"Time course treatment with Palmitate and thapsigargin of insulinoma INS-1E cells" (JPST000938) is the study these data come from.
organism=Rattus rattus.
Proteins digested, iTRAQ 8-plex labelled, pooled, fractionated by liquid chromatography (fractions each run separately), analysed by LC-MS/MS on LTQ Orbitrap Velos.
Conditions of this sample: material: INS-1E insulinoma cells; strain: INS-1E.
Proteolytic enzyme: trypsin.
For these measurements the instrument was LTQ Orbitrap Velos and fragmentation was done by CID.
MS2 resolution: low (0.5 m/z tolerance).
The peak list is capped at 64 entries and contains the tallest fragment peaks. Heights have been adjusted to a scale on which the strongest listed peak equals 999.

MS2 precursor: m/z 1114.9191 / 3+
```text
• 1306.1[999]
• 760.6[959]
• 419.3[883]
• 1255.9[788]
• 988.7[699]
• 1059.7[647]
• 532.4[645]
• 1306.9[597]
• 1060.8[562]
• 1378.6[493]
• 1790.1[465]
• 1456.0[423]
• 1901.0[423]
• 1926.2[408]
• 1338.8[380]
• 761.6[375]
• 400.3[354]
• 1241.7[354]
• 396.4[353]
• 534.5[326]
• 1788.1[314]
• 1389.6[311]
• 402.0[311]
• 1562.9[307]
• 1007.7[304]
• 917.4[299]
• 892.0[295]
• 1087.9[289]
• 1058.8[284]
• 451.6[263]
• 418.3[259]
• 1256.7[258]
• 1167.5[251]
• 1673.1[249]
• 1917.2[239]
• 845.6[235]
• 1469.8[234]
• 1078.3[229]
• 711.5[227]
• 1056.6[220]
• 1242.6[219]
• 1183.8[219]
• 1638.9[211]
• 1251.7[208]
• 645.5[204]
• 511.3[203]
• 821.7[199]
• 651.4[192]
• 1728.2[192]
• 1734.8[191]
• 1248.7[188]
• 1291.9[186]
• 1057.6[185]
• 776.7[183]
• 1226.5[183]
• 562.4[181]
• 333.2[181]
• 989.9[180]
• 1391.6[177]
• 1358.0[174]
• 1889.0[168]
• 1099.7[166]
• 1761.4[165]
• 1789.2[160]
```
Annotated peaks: 419.3 b1, 451.6 y1, 532.4 b2, 645.5 b3, 711.5 y3, 760.6 b4, 761.6 b4 iso1, 845.6 a5, 988.7 b6, 1059.7 b7, 1248.7 y7, 1255.9 b9, 1306.1 y8, 1306.9 y8 iso1, 1338.8 b10-H2O, 1456.0 b11, 1673.1 b13, 1728.2 y12, 1788.1 b14, 1789.2 b14 iso1, 1901.0 b15
Top candidate: [+304.2054]-NLLDIDAPVTVC[+57.0215]GDIHGQFFDLM[+15.9949]K[+304.2054] [99%]
Mods: an iTRAQ 8-plex tag on the N-terminus, carbamidomethylation on C12, oxidation on M23 and an iTRAQ 8-plex tag on K24
Precursor error: +3.1 ppm
Intensity explained: 47%
Backbone bonds with an ion: 16 of 23
From protein: Protein phosphatase 3 catalytic subunit alpha (Ppp3ca, P63329)
Precursor neutral mass: 3341.735 Da
Residues whose order the peaks leave open: I5-D6, P8-V9, T10-V11, Q18-D21, L22-M23